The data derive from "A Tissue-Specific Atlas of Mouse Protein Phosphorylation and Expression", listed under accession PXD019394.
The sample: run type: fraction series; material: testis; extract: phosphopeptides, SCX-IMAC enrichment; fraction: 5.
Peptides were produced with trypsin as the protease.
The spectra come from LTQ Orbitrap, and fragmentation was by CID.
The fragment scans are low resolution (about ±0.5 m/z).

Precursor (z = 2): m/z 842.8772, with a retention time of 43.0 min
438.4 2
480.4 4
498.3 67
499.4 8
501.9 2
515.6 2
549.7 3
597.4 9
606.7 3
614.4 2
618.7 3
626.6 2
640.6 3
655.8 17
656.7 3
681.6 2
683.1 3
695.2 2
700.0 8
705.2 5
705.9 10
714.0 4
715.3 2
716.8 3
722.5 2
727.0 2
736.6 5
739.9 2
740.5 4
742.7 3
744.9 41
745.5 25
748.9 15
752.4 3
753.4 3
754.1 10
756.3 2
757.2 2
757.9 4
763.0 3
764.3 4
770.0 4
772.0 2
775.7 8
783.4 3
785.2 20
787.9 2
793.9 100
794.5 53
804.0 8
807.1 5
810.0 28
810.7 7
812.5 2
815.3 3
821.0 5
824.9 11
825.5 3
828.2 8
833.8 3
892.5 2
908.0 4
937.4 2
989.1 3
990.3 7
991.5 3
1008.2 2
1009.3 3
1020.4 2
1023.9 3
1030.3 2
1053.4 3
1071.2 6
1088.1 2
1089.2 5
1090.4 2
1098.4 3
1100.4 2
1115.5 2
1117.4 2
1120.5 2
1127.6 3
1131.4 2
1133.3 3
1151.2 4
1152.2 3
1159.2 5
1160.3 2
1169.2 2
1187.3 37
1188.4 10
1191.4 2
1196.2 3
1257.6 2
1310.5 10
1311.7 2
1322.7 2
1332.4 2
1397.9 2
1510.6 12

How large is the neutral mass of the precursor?
1683.740 Da = 2 × (m/z − 1.00728).

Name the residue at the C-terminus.
Arginine, symbol R.

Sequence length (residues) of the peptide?
Its length is 15 residues.

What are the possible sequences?
TSSVGGHS[Phospho]S[Phospho]QVPLLR (99%)

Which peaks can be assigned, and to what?
498.3 y4 | 499.4 y4 isotope | 549.7 y9-H3PO4++ | 597.4 y5 | 655.8 y11++ | 695.2 b8-H3PO4 | 705.2 y12++ | 748.9 y13++ | 793.9 precursor-H3PO4++ | 990.3 b10-H3PO4 | 991.5 b10-H3PO4 isotope | 1071.2 b10-NH3 | 1098.4 y9-H3PO4 | 1187.3 b11 | 1188.4 b11 isotope | 1310.5 y11 | 1311.7 y12-H3PO4 | 1510.6 b14

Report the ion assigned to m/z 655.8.
Assignment for m/z 655.8: y11++, i.e. the last 11 residues (GGHSSQVPLLR), charge 2+.

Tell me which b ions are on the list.
b11 and b14.

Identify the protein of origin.
Lipolysis-stimulated lipoprotein receptor (Lsr, Q99KG5), residues 306 to 320.

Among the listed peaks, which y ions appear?
y4, y5, y11, y12 and y13.